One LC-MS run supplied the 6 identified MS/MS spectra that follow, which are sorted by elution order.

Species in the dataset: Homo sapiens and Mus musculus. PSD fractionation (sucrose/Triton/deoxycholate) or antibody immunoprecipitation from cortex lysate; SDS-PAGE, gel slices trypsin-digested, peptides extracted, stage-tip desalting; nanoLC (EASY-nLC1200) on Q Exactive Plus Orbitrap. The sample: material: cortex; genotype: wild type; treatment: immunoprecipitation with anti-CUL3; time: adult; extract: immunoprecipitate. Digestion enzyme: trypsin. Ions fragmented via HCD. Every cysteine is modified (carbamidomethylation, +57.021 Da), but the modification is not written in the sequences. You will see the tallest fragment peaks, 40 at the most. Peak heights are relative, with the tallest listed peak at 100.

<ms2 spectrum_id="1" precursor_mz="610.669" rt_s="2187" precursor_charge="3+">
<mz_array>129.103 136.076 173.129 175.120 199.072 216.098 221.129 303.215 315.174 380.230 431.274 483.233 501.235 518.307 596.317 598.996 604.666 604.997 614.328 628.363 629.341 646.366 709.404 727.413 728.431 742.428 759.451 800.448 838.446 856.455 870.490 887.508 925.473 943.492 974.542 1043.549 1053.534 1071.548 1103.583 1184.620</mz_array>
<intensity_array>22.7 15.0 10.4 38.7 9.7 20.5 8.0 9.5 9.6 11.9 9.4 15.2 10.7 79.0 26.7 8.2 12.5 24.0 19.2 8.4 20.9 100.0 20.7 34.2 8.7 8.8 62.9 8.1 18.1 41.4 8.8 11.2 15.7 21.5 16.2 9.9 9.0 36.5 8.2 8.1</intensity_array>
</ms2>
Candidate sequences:
#1 ETNRLLESQLQSQKR, probability 0.99
Modified residues: none | Theoretical neutral mass: 1828.9755 Da | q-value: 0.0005 | Neutral mass: 1828.985 Da | Stretches of unproven order: E1-T2, N3-L5
Ions assigned:
* 175.120 = y1
* 216.098 = internal TN
* 303.215 = y2
* 315.174 = y5-NH3++
* 380.230 = y6++
* 431.274 = y3
* 483.233 = b4-H2O
* 518.307 = y4
* 596.317 = b5-H2O
* 604.666 = precursor-H2O+++
* 604.997 = precursor-NH3+++
* 614.328 = b5
* 629.341 = y5-NH3
* 646.366 = y5
* 709.404 = b6-H2O
* 727.413 = b6
* 742.428 = y6-NH3
* 759.451 = y6
* 800.448 = y13++
* 838.446 = b7-H2O
* 856.455 = b7
* 870.490 = y7-NH3
* 887.508 = y7
* 925.473 = b8-H2O
* 943.492 = b8
* 974.542 = y8
* 1043.549 = a9
* 1053.534 = b9-H2O
* 1071.548 = b9
* 1103.583 = y9

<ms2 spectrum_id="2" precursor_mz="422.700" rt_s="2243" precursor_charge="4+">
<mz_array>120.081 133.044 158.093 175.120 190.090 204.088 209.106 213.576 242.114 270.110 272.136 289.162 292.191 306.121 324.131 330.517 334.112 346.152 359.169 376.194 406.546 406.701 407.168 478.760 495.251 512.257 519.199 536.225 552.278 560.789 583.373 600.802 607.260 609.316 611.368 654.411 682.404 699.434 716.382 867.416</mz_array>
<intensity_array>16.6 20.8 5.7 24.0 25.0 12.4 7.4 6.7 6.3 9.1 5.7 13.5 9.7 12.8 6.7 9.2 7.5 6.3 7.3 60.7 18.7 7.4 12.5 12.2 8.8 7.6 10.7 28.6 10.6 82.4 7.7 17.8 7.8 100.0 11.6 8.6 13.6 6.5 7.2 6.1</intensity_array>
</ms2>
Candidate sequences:
#1 M(ox)DAHPPRLFACSNR, probability 0.99
Modified residues: oxidation on M1 | Theoretical neutral mass: 1686.7719 Da | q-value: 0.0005 | Neutral mass: 1686.771 Da | Stretches of unproven order: M1-H4, L8-F9
Ions assigned:
* 120.081 = imm. F
* 133.044 = imm. C(cam)
* 158.093 = y1-NH3
* 175.120 = y1
* 209.106 = internal AH
* 270.110 = b3-CH4SO
* 272.136 = y2-NH3
* 289.162 = y2
* 324.131 = b6-H2O++
* 359.169 = y3-NH3
* 376.194 = y3
* 406.546 = y10+++
* 406.701 = precursor-CH4SO++++
* 407.168 = b4-CH4SO
* 512.257 = y8++
* 519.199 = y4-NH3
* 536.225 = y4
* 552.278 = y9-NH3++
* 560.789 = y9++
* 600.802 = y10-NH3++
* 607.260 = y5
* 609.316 = y10++
* 611.368 = internal PPRLF
* 682.404 = internal PPRLFA
* 867.416 = y7

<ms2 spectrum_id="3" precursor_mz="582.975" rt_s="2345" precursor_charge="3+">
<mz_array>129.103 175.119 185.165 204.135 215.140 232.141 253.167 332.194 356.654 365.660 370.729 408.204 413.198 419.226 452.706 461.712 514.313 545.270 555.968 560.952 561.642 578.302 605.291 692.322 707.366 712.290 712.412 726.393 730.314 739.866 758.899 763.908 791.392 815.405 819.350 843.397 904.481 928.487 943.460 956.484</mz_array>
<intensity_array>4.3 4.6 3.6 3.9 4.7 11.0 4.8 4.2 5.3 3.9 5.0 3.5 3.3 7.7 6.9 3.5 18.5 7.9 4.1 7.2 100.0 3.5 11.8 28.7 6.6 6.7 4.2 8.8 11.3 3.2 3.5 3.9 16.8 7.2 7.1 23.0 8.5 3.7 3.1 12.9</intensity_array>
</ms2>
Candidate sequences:
#1 LRLSNRPAFM(ox)PSEGR, probability 0.90
Modified residues: oxidation on M10 | Theoretical neutral mass: 1745.8995 Da | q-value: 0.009 | Neutral mass: 1745.903 Da | Stretches of unproven order: L1-R6, P7-M10, P11-E13
Ions assigned:
* 175.119 = y1
* 232.141 = y2
* 253.167 = b2-NH3
* 370.729 = b6++
* 545.270 = y5
* 561.642 = precursor-CH4SO+++
* 943.460 = y9-CH4SO
Apparently also in the isolation window: DERNQSIIVSGESGAGK/3 at m/z 582.96, with y2 204.135, y4 332.194, y5 419.226, y7 605.291, y8 692.322, b6 730.314, y9 791.392, b7 843.397, b8 956.484

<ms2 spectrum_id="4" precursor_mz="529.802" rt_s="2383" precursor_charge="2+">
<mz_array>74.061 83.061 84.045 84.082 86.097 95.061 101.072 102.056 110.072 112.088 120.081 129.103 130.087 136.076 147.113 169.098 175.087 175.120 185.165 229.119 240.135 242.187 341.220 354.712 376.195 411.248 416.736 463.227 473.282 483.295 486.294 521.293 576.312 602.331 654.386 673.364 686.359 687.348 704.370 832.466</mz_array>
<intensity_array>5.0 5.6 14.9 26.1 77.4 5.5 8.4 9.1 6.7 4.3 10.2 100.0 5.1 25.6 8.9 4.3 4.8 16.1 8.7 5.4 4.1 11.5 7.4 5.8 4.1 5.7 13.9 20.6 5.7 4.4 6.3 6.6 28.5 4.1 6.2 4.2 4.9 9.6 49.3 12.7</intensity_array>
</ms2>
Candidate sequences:
#1 (ac)-ALKQISSNR, probability 0.99
Modified residues: acetylation on the N-terminus | Theoretical neutral mass: 1057.5880 Da | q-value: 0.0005 | Neutral mass: 1057.589 Da | Stretches of unproven order: S7-N8
Ions assigned:
* 84.045 = imm. Q-NH3
* 84.082 = imm. K-NH3
* 86.097 = imm. L/I
* 101.072 = imm. Q
* 112.088 = imm. R-NH3
* 175.120 = y1
* 242.187 = internal LK
* 376.195 = y3
* 416.736 = y7++
* 463.227 = y4
* 473.282 = y8++
* 483.295 = b4
* 521.293 = precursor-NH3++
* 576.312 = y5
* 686.359 = y6-H2O
* 687.348 = y6-NH3
* 704.370 = y6
* 832.466 = y7

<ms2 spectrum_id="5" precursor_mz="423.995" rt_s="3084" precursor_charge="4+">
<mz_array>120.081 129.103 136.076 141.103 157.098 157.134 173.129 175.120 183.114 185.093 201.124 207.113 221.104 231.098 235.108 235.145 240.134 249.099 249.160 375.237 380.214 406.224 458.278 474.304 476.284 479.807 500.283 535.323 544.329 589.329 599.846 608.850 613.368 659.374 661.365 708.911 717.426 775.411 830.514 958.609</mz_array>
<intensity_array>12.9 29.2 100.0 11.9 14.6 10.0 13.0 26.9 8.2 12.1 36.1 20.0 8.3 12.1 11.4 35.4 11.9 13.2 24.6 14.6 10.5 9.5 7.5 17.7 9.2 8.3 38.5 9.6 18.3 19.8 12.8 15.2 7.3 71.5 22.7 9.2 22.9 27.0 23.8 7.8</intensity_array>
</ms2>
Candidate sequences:
#1 LYVTEEKLKDVTVR, probability 0.99
Modified residues: none | Theoretical neutral mass: 1691.9458 Da | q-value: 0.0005 | Neutral mass: 1691.951 Da | Stretches of unproven order: L1-Y2, T12-V13
Ions assigned:
* 136.076 = imm. Y
* 173.129 = internal VT-CO
* 175.120 = y1
* 183.114 = internal VT-H2O
* 201.124 = internal VT
* 231.098 = internal TE
* 249.160 = a2
* 375.237 = y3
* 474.304 = y4
* 479.807 = y8++
* 535.323 = y9-H2O++
* 544.329 = y9++
* 589.329 = y5
* 599.846 = y10-H2O++
* 608.850 = y10++
* 659.374 = y11++
* 708.911 = y12++
* 717.426 = y6
* 830.514 = y7
* 958.609 = y8

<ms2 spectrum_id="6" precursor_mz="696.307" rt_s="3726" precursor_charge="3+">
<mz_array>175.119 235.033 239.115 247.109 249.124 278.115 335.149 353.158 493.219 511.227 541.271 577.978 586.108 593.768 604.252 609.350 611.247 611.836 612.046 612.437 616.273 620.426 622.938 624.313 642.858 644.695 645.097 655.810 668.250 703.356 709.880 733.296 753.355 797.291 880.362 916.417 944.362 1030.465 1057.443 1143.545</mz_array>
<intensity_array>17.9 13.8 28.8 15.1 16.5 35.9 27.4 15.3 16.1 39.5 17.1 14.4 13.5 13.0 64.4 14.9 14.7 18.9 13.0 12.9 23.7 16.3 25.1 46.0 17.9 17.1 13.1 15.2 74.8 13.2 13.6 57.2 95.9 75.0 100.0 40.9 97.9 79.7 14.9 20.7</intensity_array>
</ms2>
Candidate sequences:
#1 THNSALEYNIFEGM(ox)ECR, probability 0.99
Modified residues: oxidation on M14 | Theoretical neutral mass: 2085.8884 Da | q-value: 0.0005 | Neutral mass: 2085.899 Da | Stretches of unproven order: T1-H2, S4-A5, G13-E15
Ions assigned:
* 175.119 = y1
* 239.115 = b2
* 247.109 = b5-H2O++
* 278.115 = internal YN
* 335.149 = y2
* 353.158 = b3
* 493.219 = b5-H2O
* 511.227 = b5
* 604.252 = y5-CH4SO
* 624.313 = b6
* 668.250 = y5
* 733.296 = y6-CH4SO
* 753.355 = b7
* 797.291 = y6
* 880.362 = y7-CH4SO
* 916.417 = b8
* 944.362 = y7
* 1030.465 = b9
* 1057.443 = y8
* 1143.545 = b10